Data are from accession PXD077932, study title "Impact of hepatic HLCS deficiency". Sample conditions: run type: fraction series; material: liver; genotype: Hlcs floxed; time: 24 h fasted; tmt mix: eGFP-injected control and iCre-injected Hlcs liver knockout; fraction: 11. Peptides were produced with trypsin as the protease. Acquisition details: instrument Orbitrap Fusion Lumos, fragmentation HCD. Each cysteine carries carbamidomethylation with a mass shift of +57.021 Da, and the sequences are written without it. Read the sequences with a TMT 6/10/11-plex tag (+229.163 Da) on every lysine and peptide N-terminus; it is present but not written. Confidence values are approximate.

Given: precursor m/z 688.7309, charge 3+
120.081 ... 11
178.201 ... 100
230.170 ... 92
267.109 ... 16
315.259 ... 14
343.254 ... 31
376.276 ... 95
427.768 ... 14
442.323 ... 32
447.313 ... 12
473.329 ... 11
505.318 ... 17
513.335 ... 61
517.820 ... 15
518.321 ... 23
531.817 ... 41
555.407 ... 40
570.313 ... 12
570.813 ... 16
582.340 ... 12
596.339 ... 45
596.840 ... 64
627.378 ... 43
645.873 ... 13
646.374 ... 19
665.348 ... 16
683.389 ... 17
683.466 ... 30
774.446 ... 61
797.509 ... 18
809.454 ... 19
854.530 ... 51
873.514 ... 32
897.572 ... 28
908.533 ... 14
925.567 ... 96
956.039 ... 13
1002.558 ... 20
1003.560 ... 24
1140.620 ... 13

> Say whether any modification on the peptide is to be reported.
No, none.

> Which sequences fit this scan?
LVLQNGAHEVFNHK (99%)

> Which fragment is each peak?
925.567: b7 | 376.276: y1 | 230.170: cleaved tag | 596.840: b9 2+ isotope | 513.335: y2 | 774.446: y4 | 854.530: b6 | 596.339: b9 2+ | 627.378: y3 | 531.817: b8 2+ | 555.407: b3 | 442.323: b2 | 873.514: y5 | 343.254: b1 | 683.466: b4 | 897.572: a7 | 1003.560: y6 isotope | 1002.558: y6 | 646.374: b10 2+ isotope | 797.509: b5 | 267.109: int HE | 570.813: y7 2+ isotope | 908.533: b7-NH3 | 315.259: a1 | 645.873: b10 2+ | 570.313: y7 2+ | 120.081: F immonium

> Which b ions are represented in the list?
b1, b2, b3, b4, b5, b6, b7, b8, b9 and b10.

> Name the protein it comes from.
Quinone oxidoreductase (Cryz, P47199), residues 188 to 201.

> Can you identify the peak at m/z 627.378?
m/z 627.378 is assigned as y3, that is, the last 3 residues (NHK), charge 1+.